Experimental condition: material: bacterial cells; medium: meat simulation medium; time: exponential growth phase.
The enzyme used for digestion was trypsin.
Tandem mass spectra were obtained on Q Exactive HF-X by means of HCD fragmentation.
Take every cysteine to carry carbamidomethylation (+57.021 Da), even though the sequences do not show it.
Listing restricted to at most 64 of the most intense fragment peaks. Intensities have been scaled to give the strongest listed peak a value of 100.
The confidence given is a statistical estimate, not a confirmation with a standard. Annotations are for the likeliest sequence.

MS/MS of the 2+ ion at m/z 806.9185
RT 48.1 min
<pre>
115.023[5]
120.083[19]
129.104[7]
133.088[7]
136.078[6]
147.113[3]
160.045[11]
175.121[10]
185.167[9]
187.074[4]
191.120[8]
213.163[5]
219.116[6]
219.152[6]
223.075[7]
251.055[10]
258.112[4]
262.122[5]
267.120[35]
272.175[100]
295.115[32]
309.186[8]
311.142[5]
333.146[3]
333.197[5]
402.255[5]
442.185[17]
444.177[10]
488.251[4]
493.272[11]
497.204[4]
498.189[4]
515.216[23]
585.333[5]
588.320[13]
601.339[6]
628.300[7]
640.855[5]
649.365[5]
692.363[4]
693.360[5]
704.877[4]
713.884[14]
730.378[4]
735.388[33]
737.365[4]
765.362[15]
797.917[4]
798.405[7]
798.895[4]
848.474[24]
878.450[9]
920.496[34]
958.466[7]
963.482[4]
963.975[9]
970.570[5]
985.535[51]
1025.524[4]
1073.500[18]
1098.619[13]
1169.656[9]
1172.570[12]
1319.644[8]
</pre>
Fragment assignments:
* 175.12 = y1 +R
* 402.26 = y3 +NL
* 588.32 = y5 +GE
* 735.39 = y6 +F
* 848.47 = y7 +I
* 985.54 = y8 +H
* 493.27 = y8²⁺
* 1098.62 = y9 +I
* 1169.66 = y10 +A
* 585.33 = y10²⁺
* 649.37 = y11²⁺ +Q
* 713.88 = y12²⁺ +E
* 187.07 = b2 +AD
* 444.18 = b4 +EQ
* 515.22 = b5 +A
* 628.30 = b6 +I
* 765.36 = b7 +H
* 878.45 = b8 +I
* 1025.52 = b9 +F
* 640.86 = y11-NH3²⁺
* 704.88 = y12-H2O²⁺
* 497.20 = b5-H2O
* 498.19 = b5-NH3
* 737.37 = a7
* 797.92 = precursor-H2O²⁺
* 798.41 = precursor-NH3²⁺
* 258.11 = int EQ
* 120.08 = imm F
Sequence: ADEQAIHIFGENLR
Posterior probability: 99%
Monoisotopic mass: 1611.8005 Da
Precursor mass error: +13.6 ppm
Matched intensity: 43%
Cleavages seen: 10 of 13
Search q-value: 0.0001
Precursor neutral mass: 1611.822 Da
Likely also present: MYFVDNNEITDPR (2+), giving y2 272.18, b2 295.12, b3 442.19, y4 488.25, y5 601.34, y6 730.38, y8 958.47, y9 1073.50, y10 1172.57, y11 1319.64